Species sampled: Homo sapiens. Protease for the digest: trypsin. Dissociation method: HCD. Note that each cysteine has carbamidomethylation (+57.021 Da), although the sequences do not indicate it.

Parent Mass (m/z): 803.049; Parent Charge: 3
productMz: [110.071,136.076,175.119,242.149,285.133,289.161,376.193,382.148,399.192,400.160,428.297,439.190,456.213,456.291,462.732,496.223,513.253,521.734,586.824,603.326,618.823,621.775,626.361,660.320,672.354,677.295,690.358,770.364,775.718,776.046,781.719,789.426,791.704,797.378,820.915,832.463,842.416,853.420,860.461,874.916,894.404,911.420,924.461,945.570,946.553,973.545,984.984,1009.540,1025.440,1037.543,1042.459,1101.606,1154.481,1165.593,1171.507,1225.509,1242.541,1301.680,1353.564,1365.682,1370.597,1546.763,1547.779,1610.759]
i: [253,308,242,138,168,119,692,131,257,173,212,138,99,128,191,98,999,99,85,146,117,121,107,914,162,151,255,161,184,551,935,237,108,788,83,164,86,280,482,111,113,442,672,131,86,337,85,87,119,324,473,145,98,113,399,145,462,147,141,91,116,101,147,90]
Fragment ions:
* 513.25 = y4
* 781.72 = p-CH4SO+++
* 660.32 = y5
* 797.38 = y6
* 376.19 = y3
* 924.46 = b8
* 860.46 = b8-CH4SO
* 1042.46 = y8
* 1242.54 = y10
* 911.42 = y7
* 1171.51 = y9
* 973.55 = b9-CH4SO
* 1037.54 = b9
* 136.08 = Imm-Y
* 853.42 = b7
* 399.19 = y6++
* 690.36 = b6
* 110.07 = Imm-H
* 175.12 = y1
* 789.43 = b7-CH4SO
* 428.30 = a4
* 462.73 = b8++
* 285.13 = internal HF
* 672.35 = b6-H2O
* 677.30 = y11-NH3++
* 1301.68 = b12-CH4SO
* 1547.78 = b14-CH4SO M+1
* 603.33 = b5
* 1225.51 = y10-NH3
* 1101.61 = b10-CH4SO
* 1353.56 = y11-NH3
* 242.15 = internal LQ
* 456.29 = b4
* 621.78 = y10++
* 1025.44 = y8-NH3
* 289.16 = y2
* 618.82 = b11++
* 1370.60 = y11
* 1165.59 = b10
* 626.36 = b6-CH4SO
* 1546.76 = b14-CH4SO
* 521.73 = y8++
* 456.21 = y7++
* 1154.48 = y9-NH3
* 496.22 = y4-NH3
* 1365.68 = b12
* 1610.76 = b14
* 1009.54 = a9
Sequences that fit:
- RVSIM[+15.9949]SYALQAEMNHFHSNR | 99%
Mods: oxidation on M5 | Theoretical neutral mass: 2406.1321 Da | Explained intensity: 85% | Cleavages seen: 16 of 19 | Taxon: Homo sapiens | Residues the ladder does not order: R1-I4